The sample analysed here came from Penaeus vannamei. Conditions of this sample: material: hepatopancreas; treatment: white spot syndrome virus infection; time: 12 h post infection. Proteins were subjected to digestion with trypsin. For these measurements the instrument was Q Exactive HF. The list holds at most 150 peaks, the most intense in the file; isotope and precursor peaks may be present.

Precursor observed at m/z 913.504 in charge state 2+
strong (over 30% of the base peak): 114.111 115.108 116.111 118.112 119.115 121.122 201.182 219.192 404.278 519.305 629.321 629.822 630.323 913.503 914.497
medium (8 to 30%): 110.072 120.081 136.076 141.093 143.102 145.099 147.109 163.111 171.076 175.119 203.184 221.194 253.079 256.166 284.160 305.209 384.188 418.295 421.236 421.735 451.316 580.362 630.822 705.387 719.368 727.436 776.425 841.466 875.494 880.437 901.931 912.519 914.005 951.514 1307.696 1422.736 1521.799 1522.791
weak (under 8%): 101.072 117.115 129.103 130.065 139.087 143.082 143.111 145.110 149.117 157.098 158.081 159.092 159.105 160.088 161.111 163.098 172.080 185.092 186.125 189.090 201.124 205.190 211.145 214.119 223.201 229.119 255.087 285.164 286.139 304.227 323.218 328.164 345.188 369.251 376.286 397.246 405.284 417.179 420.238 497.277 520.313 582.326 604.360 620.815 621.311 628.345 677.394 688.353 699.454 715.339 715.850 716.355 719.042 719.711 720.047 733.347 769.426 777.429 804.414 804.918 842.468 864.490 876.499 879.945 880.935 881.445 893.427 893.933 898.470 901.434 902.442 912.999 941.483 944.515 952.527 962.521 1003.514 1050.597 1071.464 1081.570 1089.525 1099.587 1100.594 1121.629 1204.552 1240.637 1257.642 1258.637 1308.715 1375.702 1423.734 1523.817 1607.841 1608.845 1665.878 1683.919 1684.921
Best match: (+304.21)-VDWAVSHFEK(+304.21)
Confidence: near certain, 99%
Mods: an iTRAQ 8-plex tag on the N-terminus and an iTRAQ 8-plex tag on K10 | Calculated monoisotopic mass: 1824.9984 Da | Protein: Ribosomal protein L3 (C7M84_022333, A0A3R7PW55) | Position in protein: 194-203 | Organism: Penaeus vannamei
Labelled peaks: tag reporter 114.111; tag reporter 115.108; tag reporter 116.111; prec(2+) 913.503; b2 519.305; tag reporter 121.122; tag reporter 118.112; tag reporter 119.115; b1 404.278; y1 451.316; prec(2+) isotope 914.005; immonium H 110.072; b4 776.425; b5 875.494; b3 705.387; y5 951.514; y8 1307.696; y3 727.436; y9 1422.736; y2 580.362; b6 962.521; y4 864.490; b5 isotope 876.499; b4 isotope 777.429; b2 isotope 520.313; immonium W 159.092; a1 376.286; y6 1050.597; y7 1121.629; b9 1375.702; b1 isotope 405.284; b6-H2O 944.515; b7 1099.587; a3 677.394; y9 isotope 1423.734; tag reporter 117.115; b7 isotope 1100.594; b7-H2O 1081.570; b9(2+) 688.353